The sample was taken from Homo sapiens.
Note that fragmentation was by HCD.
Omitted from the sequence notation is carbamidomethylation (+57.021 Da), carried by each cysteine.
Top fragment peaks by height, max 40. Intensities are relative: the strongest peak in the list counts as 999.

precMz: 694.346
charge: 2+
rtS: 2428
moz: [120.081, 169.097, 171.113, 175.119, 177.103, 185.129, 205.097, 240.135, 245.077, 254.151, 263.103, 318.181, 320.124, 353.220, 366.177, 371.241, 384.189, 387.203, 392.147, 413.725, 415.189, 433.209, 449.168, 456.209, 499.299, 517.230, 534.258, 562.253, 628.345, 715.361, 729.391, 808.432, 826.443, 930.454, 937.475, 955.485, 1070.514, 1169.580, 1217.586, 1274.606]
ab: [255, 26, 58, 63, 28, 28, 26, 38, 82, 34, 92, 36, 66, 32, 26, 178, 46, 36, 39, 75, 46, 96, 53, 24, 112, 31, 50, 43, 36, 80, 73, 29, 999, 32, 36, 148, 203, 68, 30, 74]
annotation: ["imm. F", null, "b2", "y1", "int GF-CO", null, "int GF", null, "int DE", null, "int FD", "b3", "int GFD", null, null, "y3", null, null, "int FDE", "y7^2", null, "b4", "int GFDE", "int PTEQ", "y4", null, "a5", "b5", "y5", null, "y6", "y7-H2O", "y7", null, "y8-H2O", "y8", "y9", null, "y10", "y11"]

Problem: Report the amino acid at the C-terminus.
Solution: The residue is arginine (R).

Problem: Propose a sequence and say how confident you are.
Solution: LGFDEPTEQPVR (firm)

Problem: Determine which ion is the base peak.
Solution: m/z 826.443 is assigned as y7, that is, the last 7 residues (PTEQPVR), charge 1+.

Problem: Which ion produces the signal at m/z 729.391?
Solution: Assignment for m/z 729.391: y6, i.e. the last 6 residues (TEQPVR), charge 1+.

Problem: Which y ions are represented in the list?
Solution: y1, y3, y4, y5, y6, y7, y8, y9, y10 and y11.

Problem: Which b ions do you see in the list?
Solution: b2, b3, b4 and b5.